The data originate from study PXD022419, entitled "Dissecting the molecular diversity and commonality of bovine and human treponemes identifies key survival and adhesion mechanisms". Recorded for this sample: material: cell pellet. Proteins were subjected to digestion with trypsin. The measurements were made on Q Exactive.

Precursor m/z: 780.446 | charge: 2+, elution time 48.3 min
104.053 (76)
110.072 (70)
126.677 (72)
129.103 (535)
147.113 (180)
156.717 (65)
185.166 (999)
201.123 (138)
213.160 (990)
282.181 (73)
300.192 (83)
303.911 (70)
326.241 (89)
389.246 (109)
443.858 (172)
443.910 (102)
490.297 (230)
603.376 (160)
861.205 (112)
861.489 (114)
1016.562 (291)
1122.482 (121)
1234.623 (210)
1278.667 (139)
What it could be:
1) IVLSMGVGEALTNKK	high
Modifications: none; Calculated mass: 1558.8753 Da; Intensity explained: 77%; Bond coverage: 7 of 14; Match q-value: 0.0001; Measured neutral mass: 1558.877 Da
Marked peaks: 185.166 (a2), 213.160 (b2), 129.103 (y1-H2O), 1016.562 (y10), 490.297 (y4), 1234.623 (y12), 147.113 (y1), 603.376 (y5), 201.123 (int(LS)), 389.246 (y3), 326.241 (b3), 104.053 (imm. M)